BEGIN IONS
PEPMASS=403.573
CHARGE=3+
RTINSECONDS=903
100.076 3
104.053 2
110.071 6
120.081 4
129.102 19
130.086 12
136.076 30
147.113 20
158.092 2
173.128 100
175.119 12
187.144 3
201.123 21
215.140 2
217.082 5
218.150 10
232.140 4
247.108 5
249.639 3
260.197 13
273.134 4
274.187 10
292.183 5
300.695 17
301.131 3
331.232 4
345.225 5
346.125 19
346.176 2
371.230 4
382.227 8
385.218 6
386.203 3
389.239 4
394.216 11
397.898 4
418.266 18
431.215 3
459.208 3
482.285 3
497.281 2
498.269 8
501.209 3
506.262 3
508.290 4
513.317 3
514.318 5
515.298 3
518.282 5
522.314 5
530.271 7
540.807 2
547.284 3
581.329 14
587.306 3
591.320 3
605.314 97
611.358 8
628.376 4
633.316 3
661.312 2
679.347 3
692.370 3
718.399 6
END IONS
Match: KRETLYSLAK, probability 99%
Elemental formula: C54H93N15O16
Share of listed intensity explained: 30%
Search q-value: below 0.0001
Protein match: Peptidoglycan-binding lysin domain protein (Celly_0224, F0RH21)
Location: 116-125
Measured neutral mass: 1207.697 Da
Fragment ions: 147.11 -> y1, 218.15 -> y2, 331.23 -> y3, 418.27 -> y4, 581.33 -> y5, 540.81 -> y9^2, 515.30 -> b4, 628.38 -> b5, 129.10 -> y1-18, 130.09 -> y1-17, 201.12 -> y2-17, 497.28 -> b4-18, 498.27 -> b4-17, 249.64 -> b4-17^2, 611.36 -> b5-17, 397.90 -> parent-17^3, 136.08 -> imm(Y)
Probable second peptide in the scan: SLSEEIK (2+, m/z 403.22): 260.20 -> y2, 389.24 -> y3, 518.28 -> y4, 605.31 -> y5, 718.40 -> y6

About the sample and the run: Species listed for the study: Cellulophaga lytica and Pseudosulfitobacter pseudonitzschiae. Sample details: material: cells from agar colonies; medium: RMAR agar (1.2% agar). Digestion enzyme: trypsin. Mass spectrometer Orbitrap Exploris 480, fragmentation HCD.